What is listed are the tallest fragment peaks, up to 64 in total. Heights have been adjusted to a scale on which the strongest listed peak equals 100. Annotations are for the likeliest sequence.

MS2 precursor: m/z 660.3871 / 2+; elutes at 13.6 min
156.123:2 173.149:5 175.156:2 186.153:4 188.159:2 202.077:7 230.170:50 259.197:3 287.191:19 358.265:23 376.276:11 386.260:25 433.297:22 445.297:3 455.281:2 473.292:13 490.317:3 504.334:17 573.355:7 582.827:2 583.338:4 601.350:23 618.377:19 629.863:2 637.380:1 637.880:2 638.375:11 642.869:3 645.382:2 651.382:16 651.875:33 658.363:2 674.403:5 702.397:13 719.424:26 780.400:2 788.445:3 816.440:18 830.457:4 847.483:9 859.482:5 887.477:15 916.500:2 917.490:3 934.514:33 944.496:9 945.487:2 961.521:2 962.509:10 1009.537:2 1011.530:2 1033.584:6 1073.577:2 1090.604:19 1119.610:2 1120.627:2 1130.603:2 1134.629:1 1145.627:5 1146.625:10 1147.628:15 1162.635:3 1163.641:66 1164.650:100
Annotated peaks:
y_1 +K[+229.1629] 376.276
y_2 +G 433.297
y_3 +A 504.334
y_4 +N 618.377
y_5 +T 719.424
y_6 +Q 847.483
y_7 +S 934.514
y_8 +V 1033.584
b_1 +[+229.1629]-G 287.191
b_2 +V 386.260
b_3 +S 473.292
b_4 +Q 601.350
b_5 +T 702.397
b_6 +N 816.440
b_7 +A 887.477
b_8 +G 944.496
y_6-NH3 830.457
y_7-H2O 916.500
y_7-NH3 917.490
b_3-H2O 455.281
b_4-H2O 583.338
a_1 259.197
a_2 358.265
a_3 445.297
a_4 573.355
a_5 674.403
a_6 788.445
a_7 859.482
prec-H2O 2+ 651.382
prec-NH3 2+ 651.875
cleaved tag 230.170
Likeliest peptide: [+229.1629]-GVSQTNAGK[+229.1629] (prob. 0.99)
Molecular formula: C50[13C]8H100N14[15N]2O18
Theoretical neutral mass: 1318.7611 Da
Precursor mass error: -1.1 ppm
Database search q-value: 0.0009
Measured neutral mass: 1318.760 Da
Order not fixed by the main ion series: none

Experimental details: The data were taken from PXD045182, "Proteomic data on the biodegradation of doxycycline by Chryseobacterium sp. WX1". The sample analysed here came from Chryseobacterium sp. P567. The sample: strain: WX1; material: cells; time: 24 h; medium: doxycycline degradation medium. The enzyme used for digestion was trypsin. Note that the data were acquired on Orbitrap Exploris 480 with HCD fragmentation.